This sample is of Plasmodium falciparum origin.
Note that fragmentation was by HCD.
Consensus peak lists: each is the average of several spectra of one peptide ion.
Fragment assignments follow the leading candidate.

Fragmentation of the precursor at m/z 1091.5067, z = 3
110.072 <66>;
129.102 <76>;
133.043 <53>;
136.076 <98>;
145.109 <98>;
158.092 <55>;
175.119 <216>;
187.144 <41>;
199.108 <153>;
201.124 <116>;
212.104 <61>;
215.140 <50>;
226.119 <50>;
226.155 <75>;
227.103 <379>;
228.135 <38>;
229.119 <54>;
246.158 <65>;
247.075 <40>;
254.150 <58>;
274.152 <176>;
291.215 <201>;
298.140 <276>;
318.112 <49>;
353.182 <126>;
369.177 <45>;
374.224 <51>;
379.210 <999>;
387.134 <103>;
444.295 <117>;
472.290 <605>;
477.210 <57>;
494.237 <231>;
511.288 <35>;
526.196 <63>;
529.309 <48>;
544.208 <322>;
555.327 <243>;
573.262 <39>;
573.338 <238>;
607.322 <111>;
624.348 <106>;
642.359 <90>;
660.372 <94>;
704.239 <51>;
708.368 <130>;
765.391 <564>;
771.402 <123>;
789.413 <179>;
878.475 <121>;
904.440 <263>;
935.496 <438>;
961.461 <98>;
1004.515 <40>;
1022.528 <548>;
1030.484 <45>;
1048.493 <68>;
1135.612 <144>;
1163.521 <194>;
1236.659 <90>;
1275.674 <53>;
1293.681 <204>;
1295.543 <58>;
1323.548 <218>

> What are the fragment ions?
175.119: y1 | 379.210: y3 | 494.237: y4 | 607.322: y5 | 708.368: y6 | 765.391: y7 | 878.475: y8 | 935.496: y9 | 1022.528: y10 | 1135.612: y11 | 1236.659: y12 | 1293.681: y13 | 274.152: b1 | 472.290: b3 | 573.338: b4 | 660.372: b5 | 789.413: b6 | 904.440: b7 | 961.461: b8 | 1048.493: b9 | 1163.521: b10 | 1323.548: b11 | 158.092: y1-NH3 | 477.210: y4-NH3 | 1004.515: y10-H2O | 1275.674: y13-H2O | 555.327: b4-H2O | 642.359: b5-H2O | 771.402: b6-H2O | 1030.484: b9-H2O | 246.158: a1 | 444.295: a3 | 1295.543: a11 | 187.144: internal TL-CO | 199.108: internal PE-CO | 201.124: internal VT | 215.140: internal TL | 227.103: internal PE | 228.135: internal GIG | 229.119: internal DL | 247.075: internal MD | 298.140: internal PEA | 318.112: internal AMD | 387.134: internal C[Carbamidomethyl]PE | 544.208: internal PEAMD | 133.043: C(cam) immonium | 145.109: tag ion

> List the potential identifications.
[iTRAQ4plex]-EVVTSEDGSDC[Carbamidomethyl]PEAMDLGTLSGIGTLDGFR (0.99)

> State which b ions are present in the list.
b1, b3, b4, b5, b6, b7, b8, b9, b10 and b11.

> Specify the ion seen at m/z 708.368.
The ion observed at m/z 708.368 is y6. It represents the last 6 residues (TLDGFR), charge 1+.

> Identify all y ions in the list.
y1, y3, y4, y5, y6, y7, y8, y9, y10, y11, y12 and y13.